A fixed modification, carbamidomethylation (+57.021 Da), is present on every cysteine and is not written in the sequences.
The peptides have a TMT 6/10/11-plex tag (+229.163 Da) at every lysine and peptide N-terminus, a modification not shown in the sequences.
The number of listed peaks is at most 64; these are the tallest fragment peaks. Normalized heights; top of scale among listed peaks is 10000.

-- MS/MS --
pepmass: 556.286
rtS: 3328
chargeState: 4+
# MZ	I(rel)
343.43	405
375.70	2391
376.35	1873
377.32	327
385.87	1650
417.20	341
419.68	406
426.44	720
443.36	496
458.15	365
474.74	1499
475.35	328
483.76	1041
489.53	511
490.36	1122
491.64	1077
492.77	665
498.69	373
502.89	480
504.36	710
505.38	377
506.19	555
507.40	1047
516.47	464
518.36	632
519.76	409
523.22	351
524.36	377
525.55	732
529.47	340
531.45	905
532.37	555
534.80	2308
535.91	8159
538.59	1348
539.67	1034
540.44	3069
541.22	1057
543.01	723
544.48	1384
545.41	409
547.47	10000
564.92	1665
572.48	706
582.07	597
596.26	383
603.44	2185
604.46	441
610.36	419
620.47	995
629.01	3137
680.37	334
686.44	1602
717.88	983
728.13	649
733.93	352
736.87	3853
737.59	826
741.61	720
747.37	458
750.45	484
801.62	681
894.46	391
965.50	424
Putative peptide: IM(ox)IM(ox)TDQDQDGSHIK (0.99)
Elemental formula: C87[13C]8H158N22[15N]2O32S2
Monoisotopic mass: 2221.1124 Da
Fragment annotation:
* 343.43 = b1
* 376.35 = y1
* 377.32 = y1 iso1
* 385.87 = y5(2+)
* 489.53 = y2
* 490.36 = b2
* 491.64 = y11(3+)
* 507.40 = y7(2+)
* 564.92 = y8(2+)
* 603.44 = b3
* 604.46 = b3 iso1
* 629.01 = y9(2+)
* 686.44 = y10(2+)
* 717.88 = b10-18(2+)
* 736.87 = y11(2+)
* 750.45 = b4

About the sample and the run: Species sampled: Homo sapiens. Experimental condition: run type: fraction series; strain: Jurkat; material: cells; health: T-cell acute lymphoblastic leukemia cell line; time: 4 hours; tmt channels: vehicle (DMSO) x3, ALV1 1 µM, ALV2 1 µM; fraction: 12. Digestion was done with trypsin. The fragmentation method was CID, and the measurements were made on Orbitrap Fusion Lumos. MS2 resolution: low (0.5 m/z tolerance).